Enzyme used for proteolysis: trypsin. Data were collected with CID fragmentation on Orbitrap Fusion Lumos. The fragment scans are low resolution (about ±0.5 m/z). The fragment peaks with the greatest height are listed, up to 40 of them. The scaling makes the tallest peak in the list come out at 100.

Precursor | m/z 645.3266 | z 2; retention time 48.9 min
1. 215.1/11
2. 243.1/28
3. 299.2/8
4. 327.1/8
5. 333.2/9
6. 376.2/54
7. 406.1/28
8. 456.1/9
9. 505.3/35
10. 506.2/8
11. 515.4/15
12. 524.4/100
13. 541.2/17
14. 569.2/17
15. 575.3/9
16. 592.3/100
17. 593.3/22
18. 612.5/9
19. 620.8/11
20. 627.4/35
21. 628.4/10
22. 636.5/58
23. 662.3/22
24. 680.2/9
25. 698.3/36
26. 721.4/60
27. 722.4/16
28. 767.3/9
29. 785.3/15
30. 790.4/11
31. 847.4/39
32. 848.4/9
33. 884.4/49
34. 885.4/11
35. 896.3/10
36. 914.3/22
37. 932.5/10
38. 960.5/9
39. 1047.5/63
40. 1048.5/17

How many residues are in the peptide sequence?
It contains 8 residues.

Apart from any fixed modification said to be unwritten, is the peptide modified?
Affirmative: a TMT 6/10/11-plex tag on K8.

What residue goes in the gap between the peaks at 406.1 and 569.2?
For a gap of 163.1, the match is tyrosine (Y), with residue mass 163.1.

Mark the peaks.
376.2: y1 +K(tmt)
505.3: y2 +E
592.3: y3 +S
721.4: y4 +E
884.4: y5 +Y
1047.5: y6 +Y
524.4: y6++
243.1: b2 +LE
406.1: b3 +Y
569.2: b4 +Y
698.3: b5 +E
785.3: b6 +S
914.3: b7 +E
575.3: y3-NH3
680.2: b5-H2O
767.3: b6-H2O
896.3: b7-H2O
215.1: a2
541.2: a4
636.5: precursor-H2O++
506.2: y2 isotope
593.3: y3 isotope
722.4: y4 isotope
885.4: y5 isotope
1048.5: y6 isotope

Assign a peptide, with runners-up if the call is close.
1) LEYYESEK(tmt)	high, 99%

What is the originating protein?
Insulin receptor substrate 2 (IRS2, Q9Y4H2), residues 73 to 80.

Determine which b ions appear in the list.
b2, b3, b4, b5, b6 and b7.

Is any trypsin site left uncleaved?
No site was missed.

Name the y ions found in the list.
y1, y2, y3, y4, y5 and y6.